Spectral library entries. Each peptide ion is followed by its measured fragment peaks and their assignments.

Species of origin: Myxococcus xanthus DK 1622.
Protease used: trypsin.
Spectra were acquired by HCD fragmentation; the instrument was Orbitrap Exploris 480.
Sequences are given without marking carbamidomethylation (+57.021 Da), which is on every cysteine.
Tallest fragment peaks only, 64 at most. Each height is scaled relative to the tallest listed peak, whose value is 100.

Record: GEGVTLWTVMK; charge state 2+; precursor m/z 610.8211
258.147=3
261.160=7
273.160=2
276.165=2
278.153=7 = y2
283.144=100
297.156=9
299.062=2
311.139=49
315.167=16 = a4
318.182=3
328.171=3
343.161=5 = b4
355.068=6
356.070=9
367.719=5
369.188=2
377.221=5 = y3
390.206=7
401.220=2
444.209=3 = b5
452.771=4
458.207=11
478.270=9 = y4
484.253=2
497.776=2
498.275=4
504.231=2
508.783=2 = y9-H2O++
521.250=23
522.246=7
529.300=2 = a6
539.292=3
557.294=2 = b6
583.328=3
587.358=17
588.370=6
589.363=2
601.814=6 = prec-H2O++
602.318=6 = prec-H2O++ isotope
617.352=2
632.282=3
650.293=54
664.349=16 = y5
698.371=3
703.323=2
729.371=2
734.425=7
763.376=59
777.438=11 = y6
791.449=25
793.446=6
834.422=2
860.453=2
878.481=43 = y7
880.475=8
893.433=3
904.535=4
910.446=99
977.554=3 = y8
978.538=2
1034.571=18 = y9
1073.511=11
1075.524=2
Posterior probability: 99%

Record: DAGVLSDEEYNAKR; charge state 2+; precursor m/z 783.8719
251.074=5
303.214=5 = y2
307.779=4
315.167=28 = a4
315.630=5
343.162=47 = b4
456.248=12 = b5
486.293=9
488.296=6 = y4
525.272=5 = b6-H2O
529.241=6
543.281=6 = b6
556.259=7 = y9++
612.798=35 = y10++
613.308=7
646.845=6
651.360=6 = y5
653.276=10
653.776=21
662.330=10 = y11++
690.842=16 = y12++
708.750=6
726.363=10 = y13++
728.805=9
732.878=5
737.811=16
738.324=6
752.321=5
753.300=16
754.276=6
755.401=7
765.805=7
769.269=10
774.311=50
775.335=18
780.406=12 = y6
844.257=5
887.888=5
909.443=20 = y7
993.409=5
1024.472=27 = y8
1111.501=100 = y9
1206.569=6 = y10-H2O
1224.588=88 = y10
1380.695=7 = y12
Posterior probability: 99%

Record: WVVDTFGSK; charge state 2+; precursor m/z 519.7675
258.160=52 = a2
261.161=6
269.129=9
270.190=4
278.682=7
281.052=39
282.183=6
286.156=12 = b2
291.167=9 = y3
299.062=43
320.716=19
335.220=25
335.720=30
336.228=7
339.203=9
341.019=5
344.977=13
359.028=8
371.245=6
388.254=9
398.257=7
404.203=13
408.568=11
408.900=12
409.237=4
415.038=17
424.291=8
438.234=7 = y4
452.287=7
459.294=21
467.272=10
485.282=18
499.289=12
500.292=17
511.247=7 = prec-NH3++
523.322=7
529.297=6
539.281=14 = y5
556.361=6
563.821=10
572.378=13
577.823=5
584.268=5
584.371=9
612.347=44
612.848=49
640.424=5
654.305=18 = y6
655.317=5
668.891=4
669.429=59
670.433=69
672.417=5
753.379=69 = y7
769.378=6
776.439=5
777.440=9
786.411=81
787.414=100
852.446=24 = y8
885.482=11
886.480=14
922.433=4
971.560=6
Posterior probability: 99%